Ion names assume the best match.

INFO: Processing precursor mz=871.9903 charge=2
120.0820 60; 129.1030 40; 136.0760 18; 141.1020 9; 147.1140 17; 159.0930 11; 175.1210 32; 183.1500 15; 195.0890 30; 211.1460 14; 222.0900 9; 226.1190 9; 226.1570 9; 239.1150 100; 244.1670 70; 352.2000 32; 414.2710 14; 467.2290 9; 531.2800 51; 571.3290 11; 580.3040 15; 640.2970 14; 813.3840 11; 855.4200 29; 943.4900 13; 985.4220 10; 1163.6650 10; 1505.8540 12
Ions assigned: y1 147.1140, y2 244.1670, y4 414.2710, y11 1163.6650, b2 239.1150, b3 352.2000, b4 467.2290, b5 580.3040, b8 943.4900, y1-H2O 129.1030, y2-H2O 226.1570, internal LP-CO 183.1500, internal LP 211.1460, imm. Y 136.0760
Assignment: THLDLSYLLSSVGLPK
Confidence: very strong
PTMs: none | Theoretical neutral mass: 1741.9614 Da | Precursor mass error: +2.6 ppm | Intensity explained: 56% | Backbone bonds with an ion: 8 of 15 | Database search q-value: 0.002 | Precursor neutral mass: 1741.966 Da | Order not shown by the fragments: T1-H2, S6-L8, L9-V12, G13-L14

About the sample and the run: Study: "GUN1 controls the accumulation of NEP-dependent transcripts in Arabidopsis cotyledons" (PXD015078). The sample under study is from Arabidopsis thaliana. Recorded for this sample: strain: Col-0; genotype: wild type; material: seedlings (cotyledons); treatment: none (no lincomycin); time: 6 days after sowing; extract: soluble protein fraction. For digestion, trypsin was used. These spectra were measured on Q Exactive.